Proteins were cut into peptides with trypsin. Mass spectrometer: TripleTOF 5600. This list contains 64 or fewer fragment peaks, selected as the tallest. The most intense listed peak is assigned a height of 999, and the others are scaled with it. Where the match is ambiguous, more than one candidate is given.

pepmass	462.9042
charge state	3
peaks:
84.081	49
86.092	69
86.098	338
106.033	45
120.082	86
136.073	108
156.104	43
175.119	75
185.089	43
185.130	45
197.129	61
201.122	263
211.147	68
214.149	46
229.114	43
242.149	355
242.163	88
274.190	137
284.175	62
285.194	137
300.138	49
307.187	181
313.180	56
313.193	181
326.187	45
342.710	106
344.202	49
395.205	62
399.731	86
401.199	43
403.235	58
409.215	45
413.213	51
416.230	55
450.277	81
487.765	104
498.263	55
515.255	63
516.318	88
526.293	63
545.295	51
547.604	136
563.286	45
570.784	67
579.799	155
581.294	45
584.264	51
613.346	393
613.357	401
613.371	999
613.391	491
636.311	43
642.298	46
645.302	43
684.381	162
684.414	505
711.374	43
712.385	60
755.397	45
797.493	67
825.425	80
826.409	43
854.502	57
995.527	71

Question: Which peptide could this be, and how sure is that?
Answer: DIYGLNGQIEHK (confident, 99%)

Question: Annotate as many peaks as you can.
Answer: imm(K-NH3) at 84.081, imm(L/I) at 86.098, imm(Y) at 136.073, a2 at 201.122, b2 at 229.114, y2 at 284.175, y3-H2O at 395.205, y3 at 413.213, y9^2 at 498.263, y4 at 526.293, y10-H2O^2 at 570.784, y10^2 at 579.799, y6 at 711.374, y7 at 825.425, y9 at 995.527

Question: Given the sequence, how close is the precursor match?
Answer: Computed m/z 462.9053, giving -2.3 ppm error.

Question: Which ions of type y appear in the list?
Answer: y2, y3, y4, y6, y7, y9 and y10.